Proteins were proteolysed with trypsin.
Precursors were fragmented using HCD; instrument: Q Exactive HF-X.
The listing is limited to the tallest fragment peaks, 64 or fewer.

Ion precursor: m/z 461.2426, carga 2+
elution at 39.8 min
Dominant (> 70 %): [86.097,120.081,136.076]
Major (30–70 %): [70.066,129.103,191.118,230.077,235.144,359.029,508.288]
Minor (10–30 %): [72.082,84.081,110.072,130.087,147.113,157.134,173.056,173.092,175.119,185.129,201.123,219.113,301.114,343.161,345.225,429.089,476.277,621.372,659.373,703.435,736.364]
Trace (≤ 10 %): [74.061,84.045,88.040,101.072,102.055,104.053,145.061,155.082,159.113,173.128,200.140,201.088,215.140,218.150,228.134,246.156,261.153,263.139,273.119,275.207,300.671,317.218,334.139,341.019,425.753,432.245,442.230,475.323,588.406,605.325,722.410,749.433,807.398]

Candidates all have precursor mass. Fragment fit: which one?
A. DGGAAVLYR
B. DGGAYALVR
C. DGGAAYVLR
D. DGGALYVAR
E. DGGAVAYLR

Answer D: DGGALYVAR. b and y ions with a match: 6 for A, 6 for B, 6 for C, 9 for D and 6 for E.

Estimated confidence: 99%
Fragment assignments:
mz,ion
72.082,imm V
86.097,imm L/I
88.040,a1
136.076,imm Y
145.061,a2
173.056,b2
175.119,y1
230.077,b3
246.156,y2
273.119,a4
301.114,b4
345.225,y3
508.288,y4
621.372,y5
749.433,y7
Further peaks fit a co-eluting peptide: AFDISLKK [z=2] - y1 147.113, b2 219.113, y2 275.207, b3 334.139, y4 475.323, y5 588.406, y6 703.435